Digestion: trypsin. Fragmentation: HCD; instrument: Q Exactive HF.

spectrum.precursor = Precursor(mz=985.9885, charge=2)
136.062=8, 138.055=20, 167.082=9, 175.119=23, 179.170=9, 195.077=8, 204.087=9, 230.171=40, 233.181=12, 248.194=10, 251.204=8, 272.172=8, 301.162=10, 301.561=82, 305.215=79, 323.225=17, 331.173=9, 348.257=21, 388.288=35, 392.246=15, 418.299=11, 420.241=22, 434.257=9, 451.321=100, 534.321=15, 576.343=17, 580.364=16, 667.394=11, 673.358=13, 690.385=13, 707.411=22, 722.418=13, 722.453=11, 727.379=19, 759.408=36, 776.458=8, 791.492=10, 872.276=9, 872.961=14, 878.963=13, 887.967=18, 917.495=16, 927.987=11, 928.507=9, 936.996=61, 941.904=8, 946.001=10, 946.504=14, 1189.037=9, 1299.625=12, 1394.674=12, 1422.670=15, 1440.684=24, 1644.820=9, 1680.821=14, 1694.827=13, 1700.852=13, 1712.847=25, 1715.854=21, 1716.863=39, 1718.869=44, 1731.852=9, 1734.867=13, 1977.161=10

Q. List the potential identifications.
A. {"(tmtpro)-DRNS(ph)WGGFSEK(tmtpro)": "99%"}

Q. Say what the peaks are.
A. 451.321 y1, 580.364 y2, 667.394 y3, 928.507 y6, 420.241 b1, 576.343 b2, 690.385 b3, 727.379 y10-H3PO4²⁺, 673.358 b3-NH3, 759.408 b4-H3PO4, 1422.670 b10-H3PO4, 392.246 a1, 936.996 precursor-H3PO4²⁺, 305.215 cleaved tag

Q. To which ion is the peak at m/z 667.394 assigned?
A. You are looking at y3 at m/z 667.394, which corresponds to the last 3 residues (SEK), charge 1+.